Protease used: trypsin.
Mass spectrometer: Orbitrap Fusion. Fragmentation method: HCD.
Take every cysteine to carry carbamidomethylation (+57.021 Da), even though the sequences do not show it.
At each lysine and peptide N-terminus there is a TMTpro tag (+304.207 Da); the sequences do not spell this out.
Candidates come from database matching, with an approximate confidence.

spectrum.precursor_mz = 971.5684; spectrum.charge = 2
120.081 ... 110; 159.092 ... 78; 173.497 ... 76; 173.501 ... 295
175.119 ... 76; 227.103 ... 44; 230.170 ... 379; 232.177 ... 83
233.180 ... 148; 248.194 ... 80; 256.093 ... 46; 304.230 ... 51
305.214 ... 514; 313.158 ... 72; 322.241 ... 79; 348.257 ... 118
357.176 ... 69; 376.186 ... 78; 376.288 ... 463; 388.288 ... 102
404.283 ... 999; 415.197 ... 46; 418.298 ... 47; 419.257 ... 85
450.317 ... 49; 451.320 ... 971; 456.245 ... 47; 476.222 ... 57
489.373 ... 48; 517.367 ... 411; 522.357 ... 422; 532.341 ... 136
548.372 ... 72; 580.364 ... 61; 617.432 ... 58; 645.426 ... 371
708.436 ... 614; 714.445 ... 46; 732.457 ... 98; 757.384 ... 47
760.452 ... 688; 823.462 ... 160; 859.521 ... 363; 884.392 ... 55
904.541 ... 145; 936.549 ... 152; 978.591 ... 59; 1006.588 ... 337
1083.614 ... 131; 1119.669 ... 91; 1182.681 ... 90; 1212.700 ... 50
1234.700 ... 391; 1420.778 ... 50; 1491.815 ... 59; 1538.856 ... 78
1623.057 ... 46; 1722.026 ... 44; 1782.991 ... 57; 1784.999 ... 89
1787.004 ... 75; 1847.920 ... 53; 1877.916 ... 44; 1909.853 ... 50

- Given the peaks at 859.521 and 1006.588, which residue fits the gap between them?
  The separation is 147.067, consistent with phenylalanine (F) at residue mass 147.068.

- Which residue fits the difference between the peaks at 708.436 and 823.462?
  The step is 115.026; aspartate (D) has residue mass 115.027 and matches it.

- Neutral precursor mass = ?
  The expression (m/z − 1.00728) × 2 evaluates to 1941.122 Da.

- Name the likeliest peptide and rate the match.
  VLQDVFLDWAK, probability 0.99

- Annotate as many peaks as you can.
  404.283: b1
451.320: y1
760.452: b4
708.436: y3
305.214: intact tag
376.288: a1
522.357: y2
517.367: b2
1234.700: b8
645.426: b3
859.521: b5
1006.588: b6
823.462: y4
936.549: y5
1083.614: y6
120.081: imm. F
732.457: a4
1119.669: b7
1182.681: y7
1538.856: y10
159.092: imm. W
376.186: internal-FLD
357.176: internal-LQD
978.591: a6
1491.815: b10
617.432: a3
1420.778: b9
489.373: a2
456.245: internal-LQDV
415.197: internal-LDW